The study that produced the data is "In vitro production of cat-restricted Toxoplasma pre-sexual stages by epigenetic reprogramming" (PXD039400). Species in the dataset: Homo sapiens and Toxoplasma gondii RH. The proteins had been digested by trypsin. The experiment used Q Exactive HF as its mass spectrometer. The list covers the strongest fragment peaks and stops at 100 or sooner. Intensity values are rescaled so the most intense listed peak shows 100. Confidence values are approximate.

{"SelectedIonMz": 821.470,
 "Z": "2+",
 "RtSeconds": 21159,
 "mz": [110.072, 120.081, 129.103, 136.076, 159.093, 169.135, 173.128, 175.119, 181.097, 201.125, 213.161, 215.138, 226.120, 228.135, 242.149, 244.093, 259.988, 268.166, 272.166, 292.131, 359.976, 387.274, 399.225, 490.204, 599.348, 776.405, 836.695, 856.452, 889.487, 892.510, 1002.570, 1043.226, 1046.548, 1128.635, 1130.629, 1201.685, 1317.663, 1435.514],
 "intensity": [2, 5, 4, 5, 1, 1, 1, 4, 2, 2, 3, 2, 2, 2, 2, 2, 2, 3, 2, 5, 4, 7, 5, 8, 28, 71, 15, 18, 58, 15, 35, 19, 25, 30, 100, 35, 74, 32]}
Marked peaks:
mz,ion
175.119,y(1)+
776.405,y(6)+
889.487,y(7)+
1002.570,y(8)+
1130.629,y(10)+
1201.685,y(11)+
213.161,b(2)+
490.204,y(3)-NH3+
242.149,internal GAL
244.093,internal DAG
399.225,internal VIDA
159.093,W immonium
Putative peptide: LVIDAGALLGLVW[Dioxidation]NR
Confidence: very likely, 85%
PTMs: dioxidation on W13
Elemental formula: C75H124N20O21
Calculated monoisotopic mass: 1640.9250 Da
Bonds covered: 7 of 14
From protein: Fatty acyl-CoA desaturase, putative (BN1205_092570, A0A125YNX2)
Neutral mass: 1640.925 Da
Stretches of unproven order: L1-V2, I3-D4, G6-A7, G10-N14